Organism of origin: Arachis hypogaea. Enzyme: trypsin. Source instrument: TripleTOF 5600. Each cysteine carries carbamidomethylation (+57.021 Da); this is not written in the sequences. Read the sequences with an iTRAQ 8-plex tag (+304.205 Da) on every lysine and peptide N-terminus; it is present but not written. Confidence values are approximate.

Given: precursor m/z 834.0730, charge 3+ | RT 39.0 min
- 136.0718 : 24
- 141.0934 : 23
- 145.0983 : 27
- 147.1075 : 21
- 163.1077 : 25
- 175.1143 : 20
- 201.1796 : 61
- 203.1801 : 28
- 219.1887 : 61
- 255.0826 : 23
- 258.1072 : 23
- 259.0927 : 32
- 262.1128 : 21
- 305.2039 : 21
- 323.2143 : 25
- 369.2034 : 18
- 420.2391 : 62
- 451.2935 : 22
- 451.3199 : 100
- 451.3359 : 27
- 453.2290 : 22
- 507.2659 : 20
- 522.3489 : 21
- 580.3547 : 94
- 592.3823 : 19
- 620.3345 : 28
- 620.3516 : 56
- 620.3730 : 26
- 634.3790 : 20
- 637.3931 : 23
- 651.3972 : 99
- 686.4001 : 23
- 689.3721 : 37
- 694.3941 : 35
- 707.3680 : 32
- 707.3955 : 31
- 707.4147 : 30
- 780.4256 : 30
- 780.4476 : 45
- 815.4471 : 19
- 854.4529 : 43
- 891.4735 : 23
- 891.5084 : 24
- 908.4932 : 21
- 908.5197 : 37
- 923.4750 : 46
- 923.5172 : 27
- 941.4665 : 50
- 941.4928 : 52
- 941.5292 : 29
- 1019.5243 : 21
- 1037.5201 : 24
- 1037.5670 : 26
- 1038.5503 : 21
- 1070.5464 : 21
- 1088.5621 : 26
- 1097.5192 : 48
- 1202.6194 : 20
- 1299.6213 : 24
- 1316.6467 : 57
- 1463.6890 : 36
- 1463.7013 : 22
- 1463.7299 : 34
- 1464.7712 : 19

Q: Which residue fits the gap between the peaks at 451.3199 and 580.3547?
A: A gap of 129.0348 fits glutamate (E), residue mass 129.0426.

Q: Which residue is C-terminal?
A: Lysine (K)

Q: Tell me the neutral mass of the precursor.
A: 2499.197 Da = 3 × (m/z − 1.00728).

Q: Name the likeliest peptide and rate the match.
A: DSLSFSFNNFEQEAEK - near certain

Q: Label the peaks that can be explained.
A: 451.3199 [y1], 580.3547 [y2], 651.3972 [y3], 780.4476 [y4], 908.4932 [y5], 420.2391 [b1], 507.2659 [b2], 620.3516 [b3], 707.3955 [b4], 854.4529 [b5], 941.4928 [b6], 1088.5621 [b7], 1202.6194 [b8], 1316.6467 [b9], 1463.7013 [b10], 634.3790 [y3-NH3], 891.4735 [y5-NH3], 1019.5243 [y6-H2O], 689.3721 [b4-H2O], 923.4750 [b6-H2O], 1070.5464 [b7-H2O], 1299.6213 [b9-NH3], 258.1072 [int. EQ]

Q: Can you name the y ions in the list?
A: y1, y2, y3, y4 and y5.

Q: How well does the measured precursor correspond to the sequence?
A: m/z (calc) = 834.0866; error = -16.3 ppm.

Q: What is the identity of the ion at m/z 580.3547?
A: Ion y2 is the peak at m/z 580.3547: the last 2 residues (EK), charge 1+.

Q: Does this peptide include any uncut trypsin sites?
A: No missed cleavages.